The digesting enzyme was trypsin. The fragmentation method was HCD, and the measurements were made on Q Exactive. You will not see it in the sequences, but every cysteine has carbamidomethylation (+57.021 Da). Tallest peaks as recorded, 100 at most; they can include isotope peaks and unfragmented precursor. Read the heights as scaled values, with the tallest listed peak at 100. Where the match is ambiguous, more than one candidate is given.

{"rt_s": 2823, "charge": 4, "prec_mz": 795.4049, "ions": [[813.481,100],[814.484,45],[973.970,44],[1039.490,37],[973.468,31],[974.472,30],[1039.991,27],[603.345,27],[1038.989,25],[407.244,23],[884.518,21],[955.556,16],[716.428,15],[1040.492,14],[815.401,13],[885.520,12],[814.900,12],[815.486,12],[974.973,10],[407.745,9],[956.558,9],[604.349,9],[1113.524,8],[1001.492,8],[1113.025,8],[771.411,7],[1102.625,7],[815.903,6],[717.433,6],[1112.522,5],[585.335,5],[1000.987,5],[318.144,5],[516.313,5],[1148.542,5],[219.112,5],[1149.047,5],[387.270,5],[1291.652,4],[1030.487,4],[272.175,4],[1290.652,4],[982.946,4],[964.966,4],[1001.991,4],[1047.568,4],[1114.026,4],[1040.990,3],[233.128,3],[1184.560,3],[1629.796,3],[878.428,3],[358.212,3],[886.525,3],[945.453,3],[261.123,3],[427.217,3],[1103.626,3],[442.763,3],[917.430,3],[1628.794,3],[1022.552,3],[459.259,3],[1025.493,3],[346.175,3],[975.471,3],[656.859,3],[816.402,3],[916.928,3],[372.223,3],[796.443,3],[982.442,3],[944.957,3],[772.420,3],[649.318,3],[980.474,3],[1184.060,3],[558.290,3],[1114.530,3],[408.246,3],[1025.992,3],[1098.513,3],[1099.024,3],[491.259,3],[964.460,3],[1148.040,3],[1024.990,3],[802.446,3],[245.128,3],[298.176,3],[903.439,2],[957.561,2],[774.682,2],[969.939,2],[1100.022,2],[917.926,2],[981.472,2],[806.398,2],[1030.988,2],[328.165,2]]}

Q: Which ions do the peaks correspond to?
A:
- y3, 387.270
- y4, 516.313
- y5, 603.345
- y6, 716.428
- y7, 813.481
- y7²⁺, 407.244
- y8, 884.518
- y8²⁺, 442.763
- y9, 955.556
- y10, 1102.625
- b3, 358.212
- b4, 459.259
- b8, 980.474
- b13, 1628.794
- b13²⁺, 814.900
- b15²⁺, 944.957
- b16²⁺, 973.468
- b16³⁺, 649.318
- b17²⁺, 1038.989
- b18²⁺, 1112.522
- b19²⁺, 1148.040
- y5-H2O, 585.335
- b16-H2O²⁺, 964.460
- internal FA, 219.112
- internal YP-CO, 233.128
- internal PF, 245.128
- internal YP, 261.123
- internal PLS, 298.176
- internal PYG, 318.144
- internal PFT-H2O, 328.165
- internal PFT, 346.175
- internal PLSE, 427.217
- y7²⁺+i, 407.745
- y7²⁺+2i, 408.246
- y5+i, 604.349
- y6+i, 717.433
- y7+i, 814.484
- b13²⁺+i, 815.401
- y7+2i, 815.486
- b13²⁺+2i, 815.903
- b13²⁺+3i, 816.402
- y8+i, 885.520
- y8+2i, 886.525
- b15²⁺+i, 945.453
- y9+i, 956.558
- y9+2i, 957.561
- b16-H2O²⁺+i, 964.966
- b16²⁺+i, 973.970
- b16²⁺+2i, 974.472
- b16²⁺+3i, 974.973
- b8+i, 981.472
- b17²⁺+i, 1039.490
- b17²⁺+2i, 1039.991
- b17²⁺+3i, 1040.492
- y10+i, 1103.626
- b18²⁺+i, 1113.025
- b18²⁺+2i, 1113.524
- b18²⁺+3i, 1114.026
- b19²⁺+i, 1148.542
- b19²⁺+2i, 1149.047
- b13+i, 1629.796

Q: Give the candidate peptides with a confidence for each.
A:
- LPFTYKDDLRDTYPYGMFAAPLSEIVR | confident

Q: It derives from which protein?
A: Phenylacetate-coenzyme A ligase (Cthe_0615, A3DD21, Acetivibrio thermocellus), residues 61 to 87.

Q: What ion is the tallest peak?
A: It is y7 at m/z 813.481: the last 7 residues (PLSEIVR), charge 1+.

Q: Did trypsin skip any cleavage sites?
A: 2: after K6 and R10.